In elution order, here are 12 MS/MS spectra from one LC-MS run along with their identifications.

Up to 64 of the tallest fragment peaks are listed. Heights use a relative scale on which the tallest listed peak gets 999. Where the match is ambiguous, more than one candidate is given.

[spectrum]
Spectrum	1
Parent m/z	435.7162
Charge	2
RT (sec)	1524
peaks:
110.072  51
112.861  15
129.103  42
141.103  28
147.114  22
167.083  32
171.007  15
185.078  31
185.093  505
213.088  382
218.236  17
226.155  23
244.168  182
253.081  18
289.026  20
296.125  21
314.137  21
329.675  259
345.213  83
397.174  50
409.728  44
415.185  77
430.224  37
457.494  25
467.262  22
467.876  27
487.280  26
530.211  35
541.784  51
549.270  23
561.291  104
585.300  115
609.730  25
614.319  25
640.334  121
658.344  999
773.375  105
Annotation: y6 = 658.344, a2 = 185.093, b2 = 213.088, y6 2+ = 329.675, y2 = 244.168, y6-H2O = 640.334, y7 = 773.375, y5 = 561.291, y3 = 345.213, internal PSET = 415.185, b4 = 397.174, y1-H2O = 129.103, y2-H2O = 226.155, y1 = 147.114, internal PSE = 314.137, internal PSE-H2O = 296.125
Proposed peptide: PDPSETPK (high, 99%)

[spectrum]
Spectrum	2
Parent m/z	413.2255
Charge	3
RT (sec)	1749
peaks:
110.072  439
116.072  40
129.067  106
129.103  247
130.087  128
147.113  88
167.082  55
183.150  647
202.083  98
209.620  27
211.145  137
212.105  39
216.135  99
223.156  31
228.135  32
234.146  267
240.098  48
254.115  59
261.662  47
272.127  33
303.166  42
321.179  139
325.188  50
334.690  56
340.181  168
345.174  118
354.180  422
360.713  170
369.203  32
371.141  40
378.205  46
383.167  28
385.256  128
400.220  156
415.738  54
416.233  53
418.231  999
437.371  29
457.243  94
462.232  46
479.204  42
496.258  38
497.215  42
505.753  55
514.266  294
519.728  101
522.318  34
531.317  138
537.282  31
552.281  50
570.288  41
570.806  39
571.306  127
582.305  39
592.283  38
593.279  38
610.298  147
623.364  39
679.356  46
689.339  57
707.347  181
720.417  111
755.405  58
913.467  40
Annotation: y4 = 418.231, a2 = 183.150, imm. H = 110.072, b7 2+ = 354.180, y10 2+ = 514.266, y2 = 234.146, y1-H2O = 129.103, b7 = 707.347, y4-H2O = 400.220, y3 = 321.179, y5 = 531.317, b2 = 211.145, y1-NH3 = 130.087, b7-H2O 2+ = 345.174, y2-H2O = 216.135, internal NS = 202.083, y9 2+ = 457.243, y1 = 147.113, internal PSS-H2O = 254.115, y7 = 755.405, b7-H2O = 689.339, y6 2+ = 334.690, y10-NH3 2+ = 505.753, b6-H2O = 552.281, b3 = 325.188, y7 2+ = 378.205, a7 = 679.356, y3-H2O = 303.166, b6 = 570.288, y9 = 913.467, y11 2+ = 570.806, internal PSS = 272.127, internal IN = 228.135, y7-H2O 2+ = 369.203, b11-H2O 2+ = 537.282, internal SASH = 383.167, y4 2+ = 209.620
Proposed peptide: PINSASHIPSSK (high, 99%)

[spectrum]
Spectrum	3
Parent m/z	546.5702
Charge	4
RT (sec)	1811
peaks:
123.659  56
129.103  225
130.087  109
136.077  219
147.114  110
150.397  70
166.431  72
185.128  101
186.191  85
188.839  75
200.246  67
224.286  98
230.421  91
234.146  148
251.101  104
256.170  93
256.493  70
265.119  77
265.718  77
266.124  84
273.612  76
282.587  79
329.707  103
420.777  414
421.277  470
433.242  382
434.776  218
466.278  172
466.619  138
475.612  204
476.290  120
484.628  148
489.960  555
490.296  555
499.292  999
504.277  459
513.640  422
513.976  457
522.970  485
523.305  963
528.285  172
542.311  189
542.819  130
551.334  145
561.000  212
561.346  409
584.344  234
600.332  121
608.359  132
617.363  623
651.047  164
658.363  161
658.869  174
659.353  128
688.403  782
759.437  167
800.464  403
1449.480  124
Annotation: b12 3+ = 499.292, y7 = 688.403, y6 = 617.363, b13 3+ = 522.970, y5 = 504.277, y4 = 433.242, b15 3+ = 584.344, y1-H2O = 129.103, imm. Y = 136.077, b7 2+ = 434.776, b11 3+ = 475.612, p-NH3 4+ = 542.311, y12 2+ M+1 = 658.869, y8 = 759.437, y12 2+ = 658.363, y2 = 234.146, y6-NH3 = 600.332, y1 = 147.114, y1-NH3 = 130.087, b5 2+ = 329.707, internal AL = 185.128, internal QH = 266.124
Proposed peptide: IYRKPPIYKQHAALAAQSK (high, 99%)

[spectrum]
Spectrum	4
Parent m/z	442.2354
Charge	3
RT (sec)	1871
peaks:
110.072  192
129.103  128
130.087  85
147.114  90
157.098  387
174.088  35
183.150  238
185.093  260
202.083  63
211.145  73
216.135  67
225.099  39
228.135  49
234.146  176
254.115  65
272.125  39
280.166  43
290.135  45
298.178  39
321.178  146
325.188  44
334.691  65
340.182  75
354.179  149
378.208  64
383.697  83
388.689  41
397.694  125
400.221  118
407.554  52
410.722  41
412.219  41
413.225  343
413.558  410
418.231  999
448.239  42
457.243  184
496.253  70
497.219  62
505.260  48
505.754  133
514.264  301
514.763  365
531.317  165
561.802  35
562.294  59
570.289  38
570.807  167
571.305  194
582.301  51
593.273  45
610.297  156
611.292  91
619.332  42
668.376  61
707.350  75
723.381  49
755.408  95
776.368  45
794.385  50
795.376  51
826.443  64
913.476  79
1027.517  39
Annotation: y4 = 418.231, y12 3+ M+1 = 413.558, a2 = 157.098, y10 2+ M+1 = 514.763, y12 3+ = 413.225, y10 2+ = 514.264, b2 = 185.093, internal PI-CO = 183.150, y11 2+ M+1 = 571.305, imm. H = 110.072, y9 2+ = 457.243, y2 = 234.146, y11 2+ = 570.807, y5 = 531.317, y3 = 321.178, y10-NH3 2+ = 505.754, y1-H2O = 129.103, b8 2+ = 397.694, y4-H2O = 400.221, y7 = 755.408, y1 = 147.114, y1-NH3 = 130.087, y9 = 913.476, internal PI = 211.145, y2-H2O = 216.135, internal PSS-H2O = 254.115, y6 2+ = 334.691, y8 = 826.443, y7 2+ = 378.208, internal NS = 202.083, y6 = 668.376, y11-NH3 2+ = 562.294, b8 = 794.385, internal IN = 228.135, y10-H2O 2+ = 505.260, b8-H2O = 776.368, internal PIN = 325.188, b3-H2O = 280.166, y12 2+ = 619.332, y9-H2O 2+ = 448.239, b8-H2O 2+ = 388.689, b4 = 412.219, internal SH = 225.099, b3 = 298.178, internal PSS = 272.125, y10 = 1027.517, b6 = 570.289, y11-H2O 2+ = 561.802, internal NS-CO = 174.088
Proposed peptide: SPINSASHIPSSK (high, 99%)

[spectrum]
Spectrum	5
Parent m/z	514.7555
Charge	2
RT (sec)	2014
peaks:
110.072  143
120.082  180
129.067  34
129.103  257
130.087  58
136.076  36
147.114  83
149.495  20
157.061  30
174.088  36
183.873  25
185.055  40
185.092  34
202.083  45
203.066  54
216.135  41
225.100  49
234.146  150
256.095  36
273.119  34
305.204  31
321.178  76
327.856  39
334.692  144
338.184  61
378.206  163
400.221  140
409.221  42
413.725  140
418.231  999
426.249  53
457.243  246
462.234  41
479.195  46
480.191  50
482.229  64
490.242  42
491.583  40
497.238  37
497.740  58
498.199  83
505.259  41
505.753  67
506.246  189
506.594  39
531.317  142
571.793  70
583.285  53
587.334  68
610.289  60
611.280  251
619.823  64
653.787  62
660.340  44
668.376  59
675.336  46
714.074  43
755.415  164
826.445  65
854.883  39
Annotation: y4 = 418.231, y1-H2O = 129.103, b6 = 611.280, y9 2+ = 457.243, p-NH3 2+ = 506.246, y7 = 755.415, y7 2+ = 378.206, y2 = 234.146, y6 2+ = 334.692, imm. H = 110.072, y5 = 531.317, y4-H2O = 400.221, y8 2+ = 413.725, b5 = 498.199, y1 = 147.114, y3 = 321.178, p-H2O 2+ = 505.753, y8 = 826.445, internal SHI = 338.184, y6 = 668.376, y1-NH3 = 130.087, b2 = 203.066, a6 = 583.285, b5-H2O = 480.191, internal SH = 225.100, internal ASHI = 409.221, y2-H2O = 216.135, b2-H2O = 185.055, b3-H2O = 256.095, internal PS = 185.092
Proposed peptide: N(+0.98)SASHIPSSK (high, 99%)

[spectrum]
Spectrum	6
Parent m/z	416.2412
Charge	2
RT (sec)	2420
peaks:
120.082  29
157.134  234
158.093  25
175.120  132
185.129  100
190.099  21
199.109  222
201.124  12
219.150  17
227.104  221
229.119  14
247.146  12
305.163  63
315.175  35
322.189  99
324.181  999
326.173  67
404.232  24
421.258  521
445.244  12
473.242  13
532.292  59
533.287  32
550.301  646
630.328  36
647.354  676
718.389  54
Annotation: y5 2+ = 324.181, y5 = 647.354, y4 = 550.301, y3 = 421.258, a2 = 157.134, internal PE-CO = 199.109, internal PE = 227.104, y1 = 175.120, b2 = 185.129, y2 = 322.189, internal PEV = 326.173, y2-NH3 = 305.163, y4-H2O = 532.292, y6 = 718.389, y5-NH3 = 630.328, y5-H2O 2+ = 315.175, imm. F = 120.082, y1-NH3 = 158.093, y3-NH3 = 404.232, internal VF-CO = 219.150, internal EV = 229.119, internal PEVF = 473.242, internal EV-CO = 201.124, internal VF = 247.146
Proposed peptide: LAPEVFR (high, 99%)

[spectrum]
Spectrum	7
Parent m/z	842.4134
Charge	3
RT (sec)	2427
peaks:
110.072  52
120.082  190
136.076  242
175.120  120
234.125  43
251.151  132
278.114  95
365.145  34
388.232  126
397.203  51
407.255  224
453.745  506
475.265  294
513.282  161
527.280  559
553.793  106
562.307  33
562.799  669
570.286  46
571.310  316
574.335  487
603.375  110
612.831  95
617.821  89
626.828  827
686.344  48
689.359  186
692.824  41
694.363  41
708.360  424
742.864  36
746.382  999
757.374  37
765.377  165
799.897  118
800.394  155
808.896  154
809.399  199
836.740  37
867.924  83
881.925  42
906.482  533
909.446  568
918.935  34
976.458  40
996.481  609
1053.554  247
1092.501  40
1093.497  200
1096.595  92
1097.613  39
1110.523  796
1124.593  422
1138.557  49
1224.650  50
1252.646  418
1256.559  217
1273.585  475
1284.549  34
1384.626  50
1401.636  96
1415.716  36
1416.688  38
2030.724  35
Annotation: y8 = 746.382, b11 2+ = 626.828, y11 = 1110.523, b10 2+ = 562.799, y10 = 996.481, y9 = 909.446, b9 2+ = 527.280, b8 = 906.482, b8 2+ = 453.745, y6 = 574.335, y12 = 1273.585, b12 2+ = 708.360, b10 = 1124.593, b11 = 1252.646, y5 = 475.265, b9 = 1053.554, imm. Y = 136.076, b3 = 407.255, y12-NH3 = 1256.559, y11-NH3 = 1093.497, b14 2+ M+1 = 809.399, imm. F = 120.082, y7 = 689.359, b13 2+ = 765.377, b14-H2O 2+ M+1 = 800.394, b14 2+ = 808.896, b2 = 251.151, y4 = 388.232, y1 = 175.120, b14-H2O 2+ = 799.897, b5 = 603.375, b10-H2O 2+ = 553.793, y13 = 1401.636, internal YN = 278.114, a10 = 1096.595, b11-H2O 2+ = 617.821, imm. H = 110.072, a11 = 1224.650, y13-NH3 = 1384.626, b15-NH3 2+ = 881.925, y11-H2O = 1092.501, b17 2+ = 976.458, p-NH3 3+ = 836.740, b12 = 1415.716, internal YNS = 365.145, b16 2+ = 918.935
Proposed peptide: LHRPVSTDFAQYNSYGDVSGGVR (high, 99%)

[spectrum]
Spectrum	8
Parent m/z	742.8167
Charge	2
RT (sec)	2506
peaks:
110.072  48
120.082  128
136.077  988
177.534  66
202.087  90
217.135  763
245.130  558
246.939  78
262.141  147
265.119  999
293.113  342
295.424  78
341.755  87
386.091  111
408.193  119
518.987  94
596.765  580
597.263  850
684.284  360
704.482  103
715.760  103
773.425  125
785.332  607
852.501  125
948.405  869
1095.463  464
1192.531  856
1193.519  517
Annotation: a2 = 265.119, imm. Y = 136.077, y8 = 948.405, y10 = 1192.531, y5 = 597.263, internal PF-CO = 217.135, y7 = 785.332, y10 2+ = 596.765, internal PF = 245.130, y9 = 1095.463, y6 = 684.284, b2 = 293.113, y2 = 262.141, imm. F = 120.082, internal PFY = 408.193
Proposed peptide: YEPFYTSGYDDK (high, 99%)

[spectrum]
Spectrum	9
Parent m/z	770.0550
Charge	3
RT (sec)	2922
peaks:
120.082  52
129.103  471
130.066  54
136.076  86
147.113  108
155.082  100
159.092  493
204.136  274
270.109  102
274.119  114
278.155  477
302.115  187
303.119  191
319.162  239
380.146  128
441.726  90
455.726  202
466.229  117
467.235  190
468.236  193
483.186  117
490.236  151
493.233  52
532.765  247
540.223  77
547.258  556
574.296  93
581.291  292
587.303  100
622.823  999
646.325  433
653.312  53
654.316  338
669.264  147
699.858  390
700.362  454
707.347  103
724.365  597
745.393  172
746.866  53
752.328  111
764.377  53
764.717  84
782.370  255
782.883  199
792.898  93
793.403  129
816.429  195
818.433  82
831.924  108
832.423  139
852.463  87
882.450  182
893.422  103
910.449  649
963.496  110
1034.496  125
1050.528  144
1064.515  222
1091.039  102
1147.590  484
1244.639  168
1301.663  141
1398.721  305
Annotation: y12 2+ = 622.823, b7 = 910.449, b6 = 724.365, y5 = 547.258, imm. W = 159.092, y11 = 1147.590, y2 = 278.155, y1-H2O = 129.103, y14 2+ M+1 = 700.362, y6 = 646.325, y14 2+ = 699.858, y14 = 1398.721, b10 2+ = 581.291, b9 2+ = 532.765, b9 = 1064.515, b7 2+ = 455.726, y8 = 816.429, a7 = 882.450, y7 = 745.393, y12 = 1244.639, y4 = 490.236, y10 = 1050.528, y13 = 1301.663, b15 2+ M+1 = 832.423, y15 2+ M+1 = 793.403, internal ETDH = 483.186, y9 = 963.496, y1 = 147.113, b15 2+ = 831.924, b7-NH3 = 893.422, b6-NH3 = 707.347, internal GPD = 270.109, internal PG = 155.082, b5 = 587.303, y11 2+ = 574.296, y15 2+ = 792.898, p-NH3 3+ M+1 = 764.717, internal TDHW = 540.223, p-NH3 3+ = 764.377, b13 2+ = 746.866, imm. F = 120.082
Proposed peptide: KIETDHWPGPPSFAVVGPDMK (high, 99%)

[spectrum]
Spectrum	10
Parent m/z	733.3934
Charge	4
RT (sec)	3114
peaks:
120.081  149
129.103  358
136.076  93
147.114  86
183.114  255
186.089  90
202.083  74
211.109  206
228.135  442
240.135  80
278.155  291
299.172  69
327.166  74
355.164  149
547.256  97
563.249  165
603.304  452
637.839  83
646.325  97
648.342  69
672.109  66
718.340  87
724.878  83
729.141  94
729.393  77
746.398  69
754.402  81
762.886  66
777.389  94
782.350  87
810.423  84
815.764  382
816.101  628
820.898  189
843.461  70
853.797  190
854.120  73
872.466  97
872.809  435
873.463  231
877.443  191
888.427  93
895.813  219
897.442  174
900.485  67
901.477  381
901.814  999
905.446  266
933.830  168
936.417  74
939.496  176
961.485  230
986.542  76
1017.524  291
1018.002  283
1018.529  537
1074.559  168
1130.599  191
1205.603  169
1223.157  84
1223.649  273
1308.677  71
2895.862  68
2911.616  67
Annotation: y24 3+ = 901.814, y21 3+ = 816.101, b2 = 228.135, y23 3+ = 872.809, y21 2+ = 1223.649, y16 2+ = 961.485, b2-NH3 = 211.109, y10-NH3 = 1130.599, y22 3+ = 853.797, y15 2+ = 897.442, y18 2+ = 1074.559, b4-NH3 = 355.164, b23 3+ = 872.466, p-NH3 4+ = 729.141, y15-H2O 2+ = 888.427, y19 3+ = 754.402, p-NH3 4+ M+1 = 729.393, internal LGQ = 299.172
Proposed peptide: LNSGLGQLILKEEMEKESRERSSLLA (fairly high, 90%)

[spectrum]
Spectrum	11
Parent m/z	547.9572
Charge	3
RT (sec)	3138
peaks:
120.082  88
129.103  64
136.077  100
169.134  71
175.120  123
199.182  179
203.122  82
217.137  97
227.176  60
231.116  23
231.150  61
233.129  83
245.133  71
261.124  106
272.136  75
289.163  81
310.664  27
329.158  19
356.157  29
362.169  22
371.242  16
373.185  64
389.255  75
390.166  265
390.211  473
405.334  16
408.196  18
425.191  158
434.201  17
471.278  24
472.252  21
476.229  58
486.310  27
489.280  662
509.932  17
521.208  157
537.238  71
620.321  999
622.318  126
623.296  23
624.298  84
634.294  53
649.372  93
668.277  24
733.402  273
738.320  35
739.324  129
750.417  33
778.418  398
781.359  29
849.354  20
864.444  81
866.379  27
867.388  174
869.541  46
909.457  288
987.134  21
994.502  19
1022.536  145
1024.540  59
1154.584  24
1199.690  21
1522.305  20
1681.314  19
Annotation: y5 = 620.321, y4 = 489.280, y3 = 390.211, b6 = 778.418, b7 = 909.457, y6 = 733.402, internal PYE = 390.166, internal PYEM = 521.208, b8 = 1022.536, y1 = 175.120, internal PY = 261.124, imm. Y = 136.077, internal ML-CO = 217.137, b5 = 649.372, imm. F = 120.082, internal PY-CO = 233.129, internal MV-CO = 203.122, y7 = 864.444, y2 = 289.163, y2-NH3 = 272.136, b3 = 389.255, internal ML = 245.133, internal FPYE = 537.238, y3-NH3 = 373.185, internal PYEML = 634.294, a6 = 750.417, y5 2+ = 310.664, b4 = 486.310, internal MV = 231.116, y4-NH3 = 472.252, internal FPY = 408.196, b3-H2O = 371.242
Proposed peptide: KIFPYEMLMVTNR (high, 99%)

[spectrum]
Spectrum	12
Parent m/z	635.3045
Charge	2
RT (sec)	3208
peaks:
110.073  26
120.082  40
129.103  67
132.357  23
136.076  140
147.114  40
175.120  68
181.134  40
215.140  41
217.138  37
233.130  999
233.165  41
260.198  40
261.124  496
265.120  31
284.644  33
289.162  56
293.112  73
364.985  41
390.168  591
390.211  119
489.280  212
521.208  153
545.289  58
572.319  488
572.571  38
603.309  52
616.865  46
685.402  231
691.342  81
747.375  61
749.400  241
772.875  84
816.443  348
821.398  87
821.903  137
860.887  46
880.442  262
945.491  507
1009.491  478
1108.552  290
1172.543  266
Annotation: a2 = 233.130, b3 = 390.168, y8-CH4SO = 945.491, b2 = 261.124, y5-CH4SO = 572.319, y8 = 1009.491, y7-CH4SO = 816.443, y9-CH4SO = 1108.552, y9 = 1172.543, y7 = 880.442, y6 = 749.400, y6-CH4SO = 685.402, y4 = 489.280, b4 = 521.208, imm. Y = 136.076, y3 = 390.211, internal YE = 293.112, y1 = 175.120, y2 = 289.162, p-CH4SO 2+ = 603.309, internal YE-CO = 265.120
Proposed peptide: PYEMLM(+15.99)VTNR (high, 99%)

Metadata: Species sampled: Homo sapiens. Fragmentation: HCD.